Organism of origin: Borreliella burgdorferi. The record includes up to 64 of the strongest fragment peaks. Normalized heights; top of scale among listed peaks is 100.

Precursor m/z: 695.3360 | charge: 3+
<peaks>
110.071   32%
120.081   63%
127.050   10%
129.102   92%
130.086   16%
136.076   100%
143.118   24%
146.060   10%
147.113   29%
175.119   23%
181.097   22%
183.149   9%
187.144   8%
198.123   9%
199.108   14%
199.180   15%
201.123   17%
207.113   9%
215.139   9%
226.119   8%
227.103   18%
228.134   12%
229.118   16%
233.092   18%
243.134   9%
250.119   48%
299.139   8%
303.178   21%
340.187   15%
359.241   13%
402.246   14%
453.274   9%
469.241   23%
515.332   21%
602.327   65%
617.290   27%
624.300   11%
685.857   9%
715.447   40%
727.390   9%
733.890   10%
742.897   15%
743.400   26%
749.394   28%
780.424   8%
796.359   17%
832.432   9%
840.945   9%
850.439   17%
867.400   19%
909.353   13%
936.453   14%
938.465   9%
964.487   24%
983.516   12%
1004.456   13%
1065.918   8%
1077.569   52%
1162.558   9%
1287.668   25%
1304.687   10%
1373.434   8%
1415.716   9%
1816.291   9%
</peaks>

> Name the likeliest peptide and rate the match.
1. [Acetyl]-NYTDPM[Oxidation]QVINTFGADALR (0.90)

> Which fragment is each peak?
{"120.081": "immonium F", "136.076": "immonium Y", "175.119": "y_1", "359.241": "y_3", "602.327": "y_6", "749.394": "y_7", "850.439": "y_8", "964.487": "y_9", "1077.569": "y_10", "1287.668": "y_12-NH3", "1304.687": "y_12"}

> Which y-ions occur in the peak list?
y1, y3, y6, y7, y8, y9, y10 and y12.